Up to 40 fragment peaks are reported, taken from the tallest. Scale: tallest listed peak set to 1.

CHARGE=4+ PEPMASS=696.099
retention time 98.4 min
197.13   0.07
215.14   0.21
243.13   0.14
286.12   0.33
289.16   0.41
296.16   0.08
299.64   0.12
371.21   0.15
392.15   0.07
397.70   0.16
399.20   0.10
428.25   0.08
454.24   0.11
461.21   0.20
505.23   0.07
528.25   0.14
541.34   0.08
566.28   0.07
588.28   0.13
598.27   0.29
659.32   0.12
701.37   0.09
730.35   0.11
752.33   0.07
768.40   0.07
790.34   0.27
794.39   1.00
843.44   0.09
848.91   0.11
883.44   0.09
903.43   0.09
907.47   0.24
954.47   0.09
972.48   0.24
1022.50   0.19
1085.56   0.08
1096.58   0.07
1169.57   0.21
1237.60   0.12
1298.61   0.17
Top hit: ELAAC[Carbamidomethyl]KIDAIPGMIEFDIPVHGDNR
Confidence: high, 90%
Close rivals: none close
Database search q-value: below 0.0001
Residues the ladder does not order: E1-L2, A3-A9, P11-I14, P19-V20, G22-D23, N24-R25
Annotation:
y2: 289.16
y4: 461.21
y5: 598.27
y5++: 299.64
y7: 794.39
y7++: 397.70
y8: 907.47
y8++: 454.24
y9: 1022.50
y10: 1169.57
y11: 1298.61
y15++: 848.91
y15+++: 566.28
b2: 243.13
b9: 972.48
b10: 1085.56
b3-H2O: 296.16
b7-H2O: 768.40
b8-H2O: 883.44
b9-H2O: 954.47
a2: 215.14
PV internal: 197.13
PGM internal: 286.12
EFD internal: 392.15
IPGM internal: 399.20
KIDA internal: 428.25
IEFD internal: 505.23
PGMIE internal: 528.25

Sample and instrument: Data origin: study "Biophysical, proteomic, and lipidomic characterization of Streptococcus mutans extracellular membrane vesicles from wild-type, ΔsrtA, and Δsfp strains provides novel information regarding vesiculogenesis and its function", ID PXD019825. Taxon: Streptococcus mutans serotype C. Conditions of this sample: material: cytoplasmic membrane; medium: Terleckyj defined medium; genotype: srtA deletion. The proteins were cleaved with trypsin. Mass spectrometer: Q Exactive HF.